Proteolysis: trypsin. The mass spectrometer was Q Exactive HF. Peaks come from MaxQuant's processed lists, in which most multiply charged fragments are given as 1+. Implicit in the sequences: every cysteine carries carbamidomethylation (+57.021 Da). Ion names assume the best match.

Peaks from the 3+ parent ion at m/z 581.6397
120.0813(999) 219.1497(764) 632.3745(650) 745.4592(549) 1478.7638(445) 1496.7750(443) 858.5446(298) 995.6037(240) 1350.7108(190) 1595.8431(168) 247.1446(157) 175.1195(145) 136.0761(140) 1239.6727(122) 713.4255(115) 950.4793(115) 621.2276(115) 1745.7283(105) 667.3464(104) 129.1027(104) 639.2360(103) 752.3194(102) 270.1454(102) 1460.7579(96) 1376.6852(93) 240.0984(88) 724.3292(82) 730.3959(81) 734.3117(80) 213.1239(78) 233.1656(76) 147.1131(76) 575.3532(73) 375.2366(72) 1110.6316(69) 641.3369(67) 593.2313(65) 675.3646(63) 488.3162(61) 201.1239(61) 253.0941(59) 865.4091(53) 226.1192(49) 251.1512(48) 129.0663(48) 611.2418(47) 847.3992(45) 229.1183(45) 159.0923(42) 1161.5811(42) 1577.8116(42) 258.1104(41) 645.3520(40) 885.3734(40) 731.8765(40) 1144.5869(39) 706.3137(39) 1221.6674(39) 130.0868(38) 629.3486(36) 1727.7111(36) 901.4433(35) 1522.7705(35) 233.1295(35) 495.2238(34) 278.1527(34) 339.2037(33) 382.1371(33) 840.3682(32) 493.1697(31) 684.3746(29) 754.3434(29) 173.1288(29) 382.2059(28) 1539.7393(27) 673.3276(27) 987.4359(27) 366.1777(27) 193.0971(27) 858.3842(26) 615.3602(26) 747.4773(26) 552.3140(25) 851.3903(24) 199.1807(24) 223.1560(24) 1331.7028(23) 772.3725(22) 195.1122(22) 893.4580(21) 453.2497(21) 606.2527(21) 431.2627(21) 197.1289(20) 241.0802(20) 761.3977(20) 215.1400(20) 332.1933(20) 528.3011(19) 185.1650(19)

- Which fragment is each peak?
  175.1195	y1
375.2366	y3
488.3162	y4
575.3532	y5
632.3745	y6
745.4592	y7
858.5446	y8
995.6037	y9
1110.6316	y10
1239.6727	y11
684.3746	y12²⁺
1496.7750	y13
1595.8431	y14
247.1446	b2
885.3734	b7
1221.6674	y11-H2O
1350.7108	y12-NH3
675.3646	y12-H2O²⁺
1478.7638	y13-H2O
219.1497	a2
173.1288	internal SL-CO
197.1289	internal LT-H2O
201.1239	internal SL
215.1400	internal LT
223.1560	internal HL-CO
229.1183	internal VE
240.0984	internal EQ-H2O
251.1512	internal HL
253.0941	internal DH
258.1104	internal EQ
366.1777	internal DHL
382.1371	internal EDH
495.2238	internal EDHL
120.0813	F immonium

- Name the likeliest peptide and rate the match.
  FVEQEDHLIGSLTVR
Estimated confidence: almost certain, 99%

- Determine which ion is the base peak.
  m/z: 120.0813 | Ion: F immonium | Description: the immonium ion of phenylalanine

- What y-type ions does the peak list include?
  y1, y3, y4, y5, y6, y7, y8, y9, y10, y11, y12, y13 and y14.

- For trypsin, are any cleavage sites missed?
  No.